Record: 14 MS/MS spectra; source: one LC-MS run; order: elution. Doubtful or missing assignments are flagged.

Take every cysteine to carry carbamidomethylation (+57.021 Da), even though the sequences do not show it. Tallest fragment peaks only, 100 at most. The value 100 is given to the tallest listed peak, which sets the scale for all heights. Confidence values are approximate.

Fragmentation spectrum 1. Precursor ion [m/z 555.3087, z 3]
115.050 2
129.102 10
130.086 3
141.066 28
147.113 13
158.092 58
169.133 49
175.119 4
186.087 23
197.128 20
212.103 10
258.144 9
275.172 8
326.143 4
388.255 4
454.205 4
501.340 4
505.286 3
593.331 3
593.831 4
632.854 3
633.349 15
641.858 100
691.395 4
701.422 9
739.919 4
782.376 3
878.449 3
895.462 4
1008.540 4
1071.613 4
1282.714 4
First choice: NAPVPNNQKAELLQK
Posterior probability: 99%
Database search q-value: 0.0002
Source protein: Deoxyhypusine synthase-like protein (CC_0359, Q9AB72)
Protein positions: 19-33
Neutral mass: 1662.904 Da
Cleavage: one end was not made by the enzyme
Explained peaks: 641.858 -> y11++ | 158.092 -> a2 | 169.133 -> int. PV-CO | 186.087 -> b2 | 197.128 -> int. PV | 633.349 -> y11-NH3++ | 147.113 -> y1 | 129.102 -> y1-H2O | 212.103 -> int. PN | 258.144 -> y2-NH3 | 701.422 -> y6 | 275.172 -> y2 | 1282.714 -> y11 | 454.205 -> int. PNNQ | 691.395 -> y12++ | 1071.613 -> y9 | 593.831 -> y10++ iso1 | 326.143 -> int. PNN | 739.919 -> y13++ | 388.255 -> y3 | 501.340 -> y4 | 130.086 -> y1-NH3 | 593.331 -> y10++ | 632.854 -> y11-H2O++

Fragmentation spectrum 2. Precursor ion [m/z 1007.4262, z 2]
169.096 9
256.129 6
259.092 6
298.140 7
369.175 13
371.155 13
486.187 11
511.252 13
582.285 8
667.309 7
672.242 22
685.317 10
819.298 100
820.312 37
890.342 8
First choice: APEAASSAPAAEAAPASDDGEE
Posterior probability: 90%
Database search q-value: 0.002
Source protein: DUF4167 domain-containing protein (CCNA_00920, A0A0H3C6N5)
Protein positions: 321-342
Neutral mass: 2012.838 Da
Cleavage: one end was not made by the enzyme
Explained peaks: 819.298 -> y8 | 511.252 -> int. PAAEAA | 369.175 -> b4 | 371.155 -> int. PASD | 685.317 -> b8 | 169.096 -> b2 | 890.342 -> y9 | 298.140 -> b3 | 667.309 -> b8-H2O | 259.092 -> y2-H2O | 256.129 -> int. SAP

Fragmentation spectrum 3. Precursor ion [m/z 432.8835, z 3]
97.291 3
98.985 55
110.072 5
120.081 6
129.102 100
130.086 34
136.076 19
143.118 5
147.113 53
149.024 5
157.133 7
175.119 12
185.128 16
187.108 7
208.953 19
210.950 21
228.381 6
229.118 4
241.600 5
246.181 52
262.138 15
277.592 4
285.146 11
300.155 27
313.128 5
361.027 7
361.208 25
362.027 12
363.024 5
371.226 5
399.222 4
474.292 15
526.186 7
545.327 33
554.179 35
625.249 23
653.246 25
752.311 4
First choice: NDKGDVVALDVK with an aluminium ion in place of three protons (+23.958 Da); the site is not settled
Posterior probability: 90%
Source protein: Co-chaperonin GroES (groES, B8H164)
Protein positions: 49-60
Neutral mass: 1295.629 Da
Explained peaks: 129.102 -> y1-H2O | 147.113 -> y1 | 246.181 -> y2 | 554.179 -> b5 | 130.086 -> y1-NH3 | 545.327 -> y5 | 300.155 -> int. ALD | 361.208 -> y3 | 653.246 -> b6 | 625.249 -> a6 | 185.128 -> int. AL | 474.292 -> y4 | 157.133 -> int. AL-CO | 526.186 -> a5 | 752.311 -> b7 | 277.592 -> b5++ | 229.118 -> int. LD | 399.222 -> int. VALD

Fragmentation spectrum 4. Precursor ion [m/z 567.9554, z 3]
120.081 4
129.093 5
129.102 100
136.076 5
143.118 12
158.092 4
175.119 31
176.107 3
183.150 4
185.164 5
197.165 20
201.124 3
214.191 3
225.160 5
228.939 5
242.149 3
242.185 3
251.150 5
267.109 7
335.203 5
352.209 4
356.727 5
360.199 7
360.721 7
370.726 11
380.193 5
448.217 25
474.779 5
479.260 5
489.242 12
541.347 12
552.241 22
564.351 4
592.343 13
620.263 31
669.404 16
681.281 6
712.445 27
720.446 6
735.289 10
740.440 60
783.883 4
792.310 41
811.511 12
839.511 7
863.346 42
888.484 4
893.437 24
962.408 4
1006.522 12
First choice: GRLTIQAVAGDGDSADR
Posterior probability: 99%
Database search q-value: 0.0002
Source protein: Translation initiation factor IF-2 (infB, Q9AC25)
Protein positions: 378-394
Neutral mass: 1700.844 Da
Cleavage: one end was not made by the enzyme
Explained peaks: 740.440 -> b7 | 863.346 -> y9 | 792.310 -> y8 | 620.263 -> y6 | 175.119 -> y1 | 712.445 -> a7 | 448.217 -> y4 | 669.404 -> b6 | 541.347 -> b5 | 811.511 -> a8 | 370.726 -> b7++ | 735.289 -> y7 | 839.511 -> b8 | 335.203 -> b6++ | 962.408 -> y10 | 158.092 -> y1-NH3 | 242.149 -> int. IQ

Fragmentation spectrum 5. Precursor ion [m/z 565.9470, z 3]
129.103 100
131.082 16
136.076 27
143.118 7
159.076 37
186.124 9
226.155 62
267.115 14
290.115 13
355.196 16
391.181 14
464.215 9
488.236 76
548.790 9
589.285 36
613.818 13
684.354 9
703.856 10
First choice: TGMYN(+0.98)GKQILTPKED
Posterior probability: 80%
Neutral mass: 1694.819 Da
Explained peaks: 488.236 -> y4 | 226.155 -> int. PK | 159.076 -> b2 | 589.285 -> y5 | 136.076 -> immonium Y | 131.082 -> a2 | 355.196 -> int. PKE | 391.181 -> y3 | 613.818 -> y11-NH3++ | 290.115 -> b3 | 703.856 -> y12++ | 464.215 -> int. YN(+0.98)GK | 186.124 -> int. GK | 684.354 -> y6-H2O

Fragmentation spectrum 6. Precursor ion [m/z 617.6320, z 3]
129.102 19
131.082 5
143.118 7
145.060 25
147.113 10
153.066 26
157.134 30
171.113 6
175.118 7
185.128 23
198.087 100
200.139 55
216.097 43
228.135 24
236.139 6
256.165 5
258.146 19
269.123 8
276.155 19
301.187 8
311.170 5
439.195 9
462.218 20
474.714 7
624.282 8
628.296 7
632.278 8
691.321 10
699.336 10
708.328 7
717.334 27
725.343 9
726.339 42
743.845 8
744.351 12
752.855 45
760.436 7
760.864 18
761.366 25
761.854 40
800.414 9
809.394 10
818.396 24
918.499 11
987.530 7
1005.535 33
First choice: GSALAAVEGRDPQIGEEK and an aluminium ion in place of three protons (+23.958 Da), position not fixed by the fragments
Posterior probability: 40%
Neutral mass: 1849.874 Da
Explained peaks: 198.087 -> b3-H2O | 752.855 -> y14-H2O++ | 216.097 -> b3 | 726.339 -> y13++ | 761.854 -> y14++ | 157.134 -> int. AL-CO | 717.334 -> y13-H2O++ | 145.060 -> b2 | 818.396 -> y15++ | 185.128 -> int. AL | 462.218 -> y4 | 258.146 -> y2-H2O | 276.155 -> y2 | 129.102 -> y1-H2O | 147.113 -> y1 | 809.394 -> y15-H2O++ | 800.414 -> y7 | 632.278 -> y11-H2O++ | 143.118 -> int. AV-CO | 171.113 -> int. AV | 311.170 -> b4-H2O | 256.165 -> int. ALA

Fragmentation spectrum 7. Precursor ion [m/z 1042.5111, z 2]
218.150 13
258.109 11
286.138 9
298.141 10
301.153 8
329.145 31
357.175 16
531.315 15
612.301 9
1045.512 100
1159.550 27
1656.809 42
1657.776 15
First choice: VAADAPAESLNPSNTN(+0.98)DVVAK
Posterior probability: 65%
Not ruled out: VAADAPAESLNPSN(+0.98)TNDVVAK, probability 20%
These differ only in where the modification sits.
Source protein: Alpha-ketoglutaric semialdehyde dehydrogenase xylA (xylA, A0A0H3C801)
Protein positions: 14-34
Neutral mass: 2083.008 Da
Explained peaks (top candidate): 1045.512 -> y10 | 1656.809 -> y16 | 329.145 -> int. AADA | 1159.550 -> y11 | 357.175 -> b4 | 531.315 -> y5 | 218.150 -> y2 | 258.109 -> int. AAD | 298.141 -> int. PAE | 612.301 -> int. PAESLN

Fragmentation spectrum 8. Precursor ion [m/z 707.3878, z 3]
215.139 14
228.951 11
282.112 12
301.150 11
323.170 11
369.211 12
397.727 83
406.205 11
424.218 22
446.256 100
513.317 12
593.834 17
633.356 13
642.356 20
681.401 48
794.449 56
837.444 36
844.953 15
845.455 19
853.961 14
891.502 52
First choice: LTGAAPPQTPPPTPP(+15.99)PAPLQR
Posterior probability: 40%
Neutral mass: 2119.142 Da
Explained peaks: 446.256 -> y8++ | 397.727 -> y7++ | 794.449 -> y7 | 891.502 -> y8 | 681.401 -> y6 | 837.444 -> b9 | 424.218 -> int. PPQT | 642.356 -> y12++ | 845.455 -> y16-NH3++ | 593.834 -> y11++ | 844.953 -> y16-H2O++ | 853.961 -> y16++ | 215.139 -> b2 | 633.356 -> y12-H2O++ | 513.317 -> y4 | 323.170 -> int. PPQ | 301.150 -> int. TGAA

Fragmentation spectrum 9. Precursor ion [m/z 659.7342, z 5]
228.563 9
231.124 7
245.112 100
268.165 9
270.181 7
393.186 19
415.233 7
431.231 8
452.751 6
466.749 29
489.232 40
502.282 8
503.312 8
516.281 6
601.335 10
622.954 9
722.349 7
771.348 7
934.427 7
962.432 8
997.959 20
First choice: VGVKHPDQAVVAVAGPIDHGQVHM(+15.99)TNLDW(+31.99)R
Posterior probability: 35%
Neutral mass: 3293.635 Da
Explained peaks: 466.749 -> b9++ | 997.959 -> y17++ | 393.186 -> y2 | 601.335 -> b12++ | 622.954 -> y15+++ | 268.165 -> int. GPI | 962.432 -> y16++ | 431.231 -> b8++ | 503.312 -> b5-H2O | 771.348 -> y12++ | 270.181 -> int. AVV | 722.349 -> y19+++ | 516.281 -> b10++

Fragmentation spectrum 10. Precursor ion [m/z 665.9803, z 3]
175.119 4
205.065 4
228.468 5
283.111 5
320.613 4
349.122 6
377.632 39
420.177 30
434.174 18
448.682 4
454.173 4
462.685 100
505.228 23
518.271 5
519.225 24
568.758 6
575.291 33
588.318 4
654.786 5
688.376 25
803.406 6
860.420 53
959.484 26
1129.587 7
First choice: M(+15.99)D(-18.01)GNHSGGLGLVGDIGGTNAR
Posterior probability: 65%
Not ruled out: M(+15.99)DGNHS(-18.01)GGLGLVGDIGGTNAR, probability 15%
These differ only in where the modification sits.
Neutral mass: 1994.919 Da
Explained peaks (top candidate): 462.685 -> b10++ | 860.420 -> y9 | 377.632 -> b8++ | 575.291 -> y6 | 959.484 -> y10 | 688.376 -> y7 | 519.225 -> b11++ | 434.174 -> b9++ | 1129.587 -> y12 | 803.406 -> y8 | 568.758 -> b12++ | 349.122 -> b7++ | 654.786 -> b14++ | 518.271 -> y5 | 454.173 -> b10-NH3++ | 175.119 -> y1 | 320.613 -> b6++

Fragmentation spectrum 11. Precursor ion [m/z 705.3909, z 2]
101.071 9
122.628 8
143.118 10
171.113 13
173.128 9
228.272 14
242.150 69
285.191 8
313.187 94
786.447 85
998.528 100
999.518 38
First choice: AVAAVPDPVGVATSR
Posterior probability: 90%
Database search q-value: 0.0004
Source protein: Gamma-glutamyl phosphate reductase (proA, Q9A2X6)
Protein positions: 81-95
Neutral mass: 1408.767 Da
Cleavage: one end was not made by the enzyme
Explained peaks: 998.528 -> y10 | 313.187 -> b4 | 786.447 -> y8 | 242.150 -> b3 | 171.113 -> b2 | 143.118 -> a2 | 285.191 -> a4

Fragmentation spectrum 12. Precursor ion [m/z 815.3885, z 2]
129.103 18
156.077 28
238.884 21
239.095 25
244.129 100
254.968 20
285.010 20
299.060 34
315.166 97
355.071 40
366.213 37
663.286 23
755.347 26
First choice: SGVAINGFEGGQM(+15.99)PLH
Posterior probability: 90%
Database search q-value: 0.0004
Source protein: Large ribosomal subunit protein uL15 (rplO, B8H4F3)
Protein positions: 43-58
Neutral mass: 1628.762 Da
Cleavage: one end was not made by the enzyme
Explained peaks: 244.129 -> b3 | 315.166 -> b4 | 366.213 -> y3 | 156.077 -> y1 | 755.347 -> y7

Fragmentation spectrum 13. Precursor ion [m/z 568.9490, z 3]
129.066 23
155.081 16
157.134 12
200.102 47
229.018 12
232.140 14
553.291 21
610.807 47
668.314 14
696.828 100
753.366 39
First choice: GAALGN(+0.98)DVNLRDFEGR
Posterior probability: 90%
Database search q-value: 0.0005
Source protein: Fumarylacetoacetate hydrolase family protein (xylX, A0A0H3C4T2)
Protein positions: 219-234
Neutral mass: 1703.825 Da
Explained peaks: 696.828 -> y12++ | 200.102 -> b3 | 610.807 -> y10++ | 753.366 -> y13++ | 129.066 -> b2 | 553.291 -> y9++ | 668.314 -> y11++ | 232.140 -> y2

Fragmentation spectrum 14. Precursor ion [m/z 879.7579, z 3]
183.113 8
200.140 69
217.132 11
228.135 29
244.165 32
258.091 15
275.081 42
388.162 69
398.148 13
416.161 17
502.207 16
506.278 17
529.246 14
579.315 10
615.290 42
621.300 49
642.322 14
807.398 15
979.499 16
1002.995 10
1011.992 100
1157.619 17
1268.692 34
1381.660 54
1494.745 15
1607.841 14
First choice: NLCNIPCSALLSSDITASVN(+0.98)CAKK
Posterior probability: 90%
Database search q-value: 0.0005
Source protein: Lysozyme C (LYZ, P00698)
Protein positions: 92-115
Neutral mass: 2636.252 Da
Explained peaks: 1011.992 -> y19++ | 388.162 -> b3 | 200.140 -> a2 | 1381.660 -> y13 | 621.300 -> y5 | 275.081 -> int. CN | 615.290 -> b5 | 228.135 -> b2 | 416.161 -> int. PCSA | 506.278 -> y4 | 502.207 -> b4 | 979.499 -> y9 | 807.398 -> y7 | 258.091 -> int. PC | 1494.745 -> y14 | 529.246 -> int. PCSAL | 1607.841 -> y15 | 1002.995 -> y19-H2O++

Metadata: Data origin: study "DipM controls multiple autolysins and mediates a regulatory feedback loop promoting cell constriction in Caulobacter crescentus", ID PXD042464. Species of origin: Caulobacter vibrioides. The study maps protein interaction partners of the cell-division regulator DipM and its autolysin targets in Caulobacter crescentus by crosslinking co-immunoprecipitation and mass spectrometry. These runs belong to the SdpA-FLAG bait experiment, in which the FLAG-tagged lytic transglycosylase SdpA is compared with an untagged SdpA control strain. Experimental condition: strain: NA1000 derivative; material: cells; extract: anti-FLAG co-immunoprecipitation after formaldehyde crosslinking. Protease used: trypsin. Run on Q Exactive Plus, fragmented with HCD.